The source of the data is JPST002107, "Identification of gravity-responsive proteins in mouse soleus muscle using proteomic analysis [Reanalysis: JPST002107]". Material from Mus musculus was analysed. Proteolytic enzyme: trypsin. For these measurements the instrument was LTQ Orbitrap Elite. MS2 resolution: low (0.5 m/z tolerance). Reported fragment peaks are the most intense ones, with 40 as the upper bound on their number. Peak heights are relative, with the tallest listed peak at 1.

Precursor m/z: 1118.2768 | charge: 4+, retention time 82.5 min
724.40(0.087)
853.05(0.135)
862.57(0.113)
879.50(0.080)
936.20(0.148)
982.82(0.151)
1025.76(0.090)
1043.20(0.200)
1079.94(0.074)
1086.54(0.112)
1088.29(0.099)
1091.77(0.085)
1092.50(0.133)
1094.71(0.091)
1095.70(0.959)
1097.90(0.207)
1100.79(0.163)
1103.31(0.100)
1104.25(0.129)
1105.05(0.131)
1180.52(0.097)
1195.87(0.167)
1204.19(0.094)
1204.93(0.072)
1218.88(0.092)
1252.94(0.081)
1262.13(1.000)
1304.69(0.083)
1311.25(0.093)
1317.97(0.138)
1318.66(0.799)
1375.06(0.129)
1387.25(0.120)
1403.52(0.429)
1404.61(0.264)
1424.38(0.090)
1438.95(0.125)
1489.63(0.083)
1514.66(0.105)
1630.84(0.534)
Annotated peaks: y18^2 at 982.82; y21^2 at 1204.19; y22^2 at 1262.13; y23^2 at 1318.66; y23^3 at 879.50; y24^2 at 1375.06; y25^2 at 1403.52; y25^3 at 936.20; y26^2 at 1438.95; y27^2 at 1489.63; y30^3 at 1104.25; y32^3 at 1180.52
Possible identities:
* QAIDDDC(cam)NQTGQM(ox)TAGLLDW(diox)PQGTFASQVTLEGDKVKVER	very low
Measured neutral mass: 4469.078 Da